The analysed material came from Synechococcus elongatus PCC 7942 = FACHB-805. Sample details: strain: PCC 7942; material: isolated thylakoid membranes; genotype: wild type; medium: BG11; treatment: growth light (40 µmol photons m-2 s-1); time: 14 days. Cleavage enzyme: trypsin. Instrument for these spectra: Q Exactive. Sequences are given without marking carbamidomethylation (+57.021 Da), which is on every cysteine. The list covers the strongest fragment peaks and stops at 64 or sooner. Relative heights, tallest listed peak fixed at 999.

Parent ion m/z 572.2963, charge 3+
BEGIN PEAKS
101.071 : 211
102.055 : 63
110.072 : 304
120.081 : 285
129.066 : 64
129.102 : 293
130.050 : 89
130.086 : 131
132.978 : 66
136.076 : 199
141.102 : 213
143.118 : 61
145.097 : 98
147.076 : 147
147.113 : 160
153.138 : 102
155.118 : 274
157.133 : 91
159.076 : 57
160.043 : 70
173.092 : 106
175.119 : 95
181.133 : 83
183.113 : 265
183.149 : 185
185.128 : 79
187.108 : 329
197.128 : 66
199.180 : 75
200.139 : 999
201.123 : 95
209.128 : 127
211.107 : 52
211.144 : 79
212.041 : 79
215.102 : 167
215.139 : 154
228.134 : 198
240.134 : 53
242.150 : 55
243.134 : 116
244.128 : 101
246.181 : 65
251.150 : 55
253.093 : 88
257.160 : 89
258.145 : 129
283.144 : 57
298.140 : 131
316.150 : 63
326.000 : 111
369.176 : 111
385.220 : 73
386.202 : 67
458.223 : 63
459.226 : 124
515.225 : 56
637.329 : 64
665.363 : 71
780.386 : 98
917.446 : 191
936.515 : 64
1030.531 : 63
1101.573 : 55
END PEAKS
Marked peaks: 147.11 (y1+), 665.36 (y5+), 780.39 (y6+), 917.45 (y7+), 459.23 (y7++), 1030.53 (y8+), 1101.57 (y9+), 637.33 (y11++), 228.13 (b2+), 129.10 (y1-H2O+), 130.09 (y1-NH3+), 257.16 (y2-H2O+), 258.15 (y2-NH3+), 385.22 (y3-H2O+), 386.20 (y3-NH3+), 211.11 (b2-NH3+), 200.14 (a2+), 244.13 (int TAA), 298.14 (int DVT-H2O), 316.15 (int DVT), 515.23 (int HDYV), 101.07 (Q immonium), 110.07 (H immonium), 136.08 (Y immonium)
Rank 1: NIDVTAAIHDYVQQK
Probability: 99%
Runners-up: none close
Elemental formula: C75H119N21O25; Bonds covered: 8 of 14; Neutral mass: 1713.867 Da; Specificity: one end was not made by the enzyme